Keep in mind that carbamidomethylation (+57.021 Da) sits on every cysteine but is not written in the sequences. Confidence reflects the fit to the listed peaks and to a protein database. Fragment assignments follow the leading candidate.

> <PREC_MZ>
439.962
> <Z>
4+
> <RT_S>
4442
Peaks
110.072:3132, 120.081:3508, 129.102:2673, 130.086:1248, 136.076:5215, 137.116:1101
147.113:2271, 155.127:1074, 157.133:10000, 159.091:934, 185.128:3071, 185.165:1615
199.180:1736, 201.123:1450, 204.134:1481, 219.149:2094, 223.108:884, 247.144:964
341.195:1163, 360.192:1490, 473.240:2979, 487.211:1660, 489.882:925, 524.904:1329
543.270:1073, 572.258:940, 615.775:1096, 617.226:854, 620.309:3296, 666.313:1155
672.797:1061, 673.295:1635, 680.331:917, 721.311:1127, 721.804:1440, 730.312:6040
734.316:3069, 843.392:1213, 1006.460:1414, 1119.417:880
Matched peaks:
- y1 +K, 147.113
- y2 +G, 204.134
- y3 +H, 341.195
- y5 +MA, 543.270
- y6 +H, 680.331
- y7 +Y, 843.392
- y8 +Y, 1006.460
- y9++ +H, 572.258
- y10++ +S, 615.775
- y11++ +N, 672.797
- y12++ +N[+0.9840], 730.312
- y12+++, 487.211
- y13+++ +L, 524.904
- b2 +AL, 185.128
- y1-H2O, 129.102
- y1-NH3, 130.086
- y12-H2O++, 721.311
- y12-NH3++, 721.804
- a2, 157.133
- imm(H), 110.072
- imm(Y), 136.076
- y11++ isotope, 673.295
Rank 1: ALLN[+0.9840]NSHYYHMAHGK
Conf.: 65%
Alternatives: ALLNN[+0.9840]SHYYHMAHGK - 30%
The site of the modification is ambiguous.
Protein match: Dihydrolipoyl dehydrogenase, mitochondrial (DLD, P09622)
Position in protein: 90-104
Organism: Homo sapiens

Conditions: The sample under study is from Homo sapiens. Conditions of this sample: material: prostate tissue, FFPE radical prostatectomy; extract: whole cell protein extract, FASP digest; method: super-SILAC spike-in, SAX fractionation, Q Exactive. Proteins were proteolysed with trypsin. The method of fragmentation was HCD.